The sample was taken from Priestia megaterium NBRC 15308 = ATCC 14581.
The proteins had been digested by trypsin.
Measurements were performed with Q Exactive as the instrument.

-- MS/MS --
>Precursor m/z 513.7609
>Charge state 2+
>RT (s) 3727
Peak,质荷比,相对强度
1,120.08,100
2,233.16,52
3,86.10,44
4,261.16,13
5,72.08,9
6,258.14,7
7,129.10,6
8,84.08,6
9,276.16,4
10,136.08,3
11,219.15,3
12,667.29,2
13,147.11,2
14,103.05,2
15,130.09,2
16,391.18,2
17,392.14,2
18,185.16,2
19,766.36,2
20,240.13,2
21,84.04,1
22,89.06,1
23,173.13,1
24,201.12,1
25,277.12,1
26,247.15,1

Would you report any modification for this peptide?
No modifications to list.

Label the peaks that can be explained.
y1 +K (147.11), y2 +E (276.16), y3 +D (391.18), y5 +FE (667.29), y6 +V (766.36), b2 +FL (261.16), y1-H2O (129.10), y1-NH3 (130.09), y2-H2O (258.14), a2 (233.16), int(VF-CO) (219.15), int(VF) (247.15), int(FE) (277.12), int(FED) (392.14), immonium V (72.08), immonium E-H2O (84.04), immonium K-NH3 (84.08), immonium L/I (86.10), immonium F (120.08)

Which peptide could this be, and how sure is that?
FLVFEDEK
Confidence: 99%

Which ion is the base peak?
The ion immonium F accounts for m/z 120.08: the immonium ion of phenylalanine.

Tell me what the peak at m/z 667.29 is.
Ion y5 is the peak at m/z 667.29: the last 5 residues (FEDEK), charge 1+.

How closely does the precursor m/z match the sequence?
Error +0.3 ppm vs. calculated m/z 513.7608.

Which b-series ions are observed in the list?
b2.